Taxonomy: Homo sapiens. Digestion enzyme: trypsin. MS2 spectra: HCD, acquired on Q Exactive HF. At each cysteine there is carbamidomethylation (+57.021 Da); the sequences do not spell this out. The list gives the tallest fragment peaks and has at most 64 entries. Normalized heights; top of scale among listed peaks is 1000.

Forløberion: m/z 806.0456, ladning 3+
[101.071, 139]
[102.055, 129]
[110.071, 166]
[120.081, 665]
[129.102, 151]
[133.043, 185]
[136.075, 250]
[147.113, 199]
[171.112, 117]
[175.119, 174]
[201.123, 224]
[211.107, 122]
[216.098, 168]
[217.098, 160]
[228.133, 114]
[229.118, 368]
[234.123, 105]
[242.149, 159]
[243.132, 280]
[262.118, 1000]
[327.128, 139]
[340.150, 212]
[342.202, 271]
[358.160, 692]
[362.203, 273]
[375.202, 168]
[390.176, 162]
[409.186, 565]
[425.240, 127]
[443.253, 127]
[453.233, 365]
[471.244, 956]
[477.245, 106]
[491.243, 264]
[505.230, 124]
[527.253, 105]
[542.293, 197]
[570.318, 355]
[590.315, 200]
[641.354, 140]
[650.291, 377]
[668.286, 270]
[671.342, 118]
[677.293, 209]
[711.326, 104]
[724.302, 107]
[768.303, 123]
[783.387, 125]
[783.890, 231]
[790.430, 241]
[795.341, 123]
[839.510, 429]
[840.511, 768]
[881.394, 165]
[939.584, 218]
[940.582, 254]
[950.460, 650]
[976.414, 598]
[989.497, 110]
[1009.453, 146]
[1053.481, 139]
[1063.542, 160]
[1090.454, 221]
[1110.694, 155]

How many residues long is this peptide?
Number of residues: 20.

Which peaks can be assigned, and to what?
147.113: y1, 362.203: y3, 491.243: y4, 590.315: y5, 790.430: y7, 950.460: y8, 1063.542: y9, 768.303: b6, 881.394: b7, 1009.453: b8, 505.230: b8^2, 677.293: b11^2, 129.102: y1-H2O, 668.286: b11-H2O^2, 133.043: a1, 342.202: int. LVE, 101.071: immonium Q, 102.055: immonium E, 110.071: immonium H

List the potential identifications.
CNNLHELQENTICSLVESQK
Estimated probability: 0.99

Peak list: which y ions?
y1, y3, y4, y5, y7, y8 and y9.

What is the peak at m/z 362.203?
The signal at m/z 362.203 is annotated y3: the last 3 residues (SQK), charge 1+.